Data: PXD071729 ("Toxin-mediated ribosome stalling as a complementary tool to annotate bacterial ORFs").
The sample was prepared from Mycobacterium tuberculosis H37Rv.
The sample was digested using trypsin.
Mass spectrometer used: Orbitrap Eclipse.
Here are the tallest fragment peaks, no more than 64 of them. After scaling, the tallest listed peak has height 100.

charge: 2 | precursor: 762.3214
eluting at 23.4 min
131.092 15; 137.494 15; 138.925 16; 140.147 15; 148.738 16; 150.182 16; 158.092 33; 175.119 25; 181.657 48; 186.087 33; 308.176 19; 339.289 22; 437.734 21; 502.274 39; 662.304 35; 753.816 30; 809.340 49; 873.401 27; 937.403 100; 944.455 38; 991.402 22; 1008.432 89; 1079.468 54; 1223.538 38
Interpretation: NADGSAAQM[+15.9949]C[+57.0215]GNGVR
Est. probability: 99%
Modifications: oxidation on M9 and carbamidomethylation on C10 | Elemental formula: C56H94N22O24S2 | Calculated mass: 1522.6253 Da | Mass error: +1.9 ppm | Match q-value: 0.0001 | Protein match: Diaminopimelate epimerase (dapF, P9WP19)
Fragment ions:
y1 175.12
y5 502.27
y6 662.30
y7 809.34
y8 937.40
y9 1008.43
y10 1079.47
b2 186.09
y8-CH4SO 873.40
y9-NH3 991.40
a2 158.09